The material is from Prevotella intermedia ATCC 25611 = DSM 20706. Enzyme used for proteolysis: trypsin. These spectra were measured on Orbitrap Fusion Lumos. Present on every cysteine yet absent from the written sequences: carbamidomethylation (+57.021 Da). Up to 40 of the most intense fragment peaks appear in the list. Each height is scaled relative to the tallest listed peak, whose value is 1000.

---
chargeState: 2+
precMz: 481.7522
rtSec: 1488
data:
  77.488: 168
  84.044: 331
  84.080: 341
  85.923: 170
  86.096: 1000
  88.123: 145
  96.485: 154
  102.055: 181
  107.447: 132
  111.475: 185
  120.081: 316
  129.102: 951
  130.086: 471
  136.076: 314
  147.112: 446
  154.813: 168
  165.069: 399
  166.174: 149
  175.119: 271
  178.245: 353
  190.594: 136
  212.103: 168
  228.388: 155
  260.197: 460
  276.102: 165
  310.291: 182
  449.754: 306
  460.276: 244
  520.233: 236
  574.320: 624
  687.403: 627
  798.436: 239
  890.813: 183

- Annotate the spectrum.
  147.112 [y1] | 260.197 [y2] | 460.276 [y4] | 574.320 [y5] | 687.403 [y6] | 276.102 [b2] | 129.102 [y1-H2O] | 130.086 [y1-NH3] | 798.436 [y7-NH3] | 212.103 [b2-CH4SO] | 449.754 [p-CH4SO++] | 84.044 [imm. E-H2O] | 84.080 [imm. K-NH3] | 86.096 [imm. L/I] | 102.055 [imm. E]

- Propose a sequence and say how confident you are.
  M(ox)QLNAELK - 99%

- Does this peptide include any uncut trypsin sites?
  The peptide contains none.

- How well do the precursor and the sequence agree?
  -0.4 ppm, based on a calculated m/z of 481.7524.

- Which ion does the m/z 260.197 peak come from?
  The peak at m/z 260.197 comes from y2, that is, the last 2 residues (LK), charge 1+.

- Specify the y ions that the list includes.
  y1, y2, y4, y5 and y6.